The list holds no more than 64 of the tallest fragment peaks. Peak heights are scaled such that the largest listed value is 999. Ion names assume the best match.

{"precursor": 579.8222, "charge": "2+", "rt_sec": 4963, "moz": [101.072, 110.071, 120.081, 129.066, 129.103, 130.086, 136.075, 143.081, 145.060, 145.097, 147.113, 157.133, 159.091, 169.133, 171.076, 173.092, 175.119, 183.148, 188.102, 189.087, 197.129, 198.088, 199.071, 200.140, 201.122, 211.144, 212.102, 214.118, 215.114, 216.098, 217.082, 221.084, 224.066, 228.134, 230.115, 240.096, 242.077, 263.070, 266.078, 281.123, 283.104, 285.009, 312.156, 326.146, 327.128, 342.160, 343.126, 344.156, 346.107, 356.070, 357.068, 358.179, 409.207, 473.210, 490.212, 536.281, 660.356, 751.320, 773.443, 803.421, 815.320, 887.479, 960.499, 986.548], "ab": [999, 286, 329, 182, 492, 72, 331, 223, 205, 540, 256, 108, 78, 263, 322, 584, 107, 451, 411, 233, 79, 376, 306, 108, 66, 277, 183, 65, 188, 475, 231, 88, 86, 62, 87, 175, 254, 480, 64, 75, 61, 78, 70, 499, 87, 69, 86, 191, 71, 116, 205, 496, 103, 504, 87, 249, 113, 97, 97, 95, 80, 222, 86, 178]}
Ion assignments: 129.103 (y1-H2O) | 130.086 (y1-NH3) | 145.097 (a2) | 147.113 (y1) | 173.092 (b2) | 200.140 (y2-H2O) | 201.122 (y2-NH3) | 660.356 (y6) | 773.443 (y7) | 887.479 (y8) | 986.548 (y9)
Likeliest peptide: TAVNLEELAAK, probability 99%
Theoretical neutral mass: 1157.6292 Da
Precursor mass error: +0.6 ppm
Explained intensity: 19%
Bond coverage: 5 of 10
Stretches of unproven order: T1-A2, E6-A10

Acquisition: The protease used was trypsin. Instrument and fragmentation method: Q Exactive HF, HCD.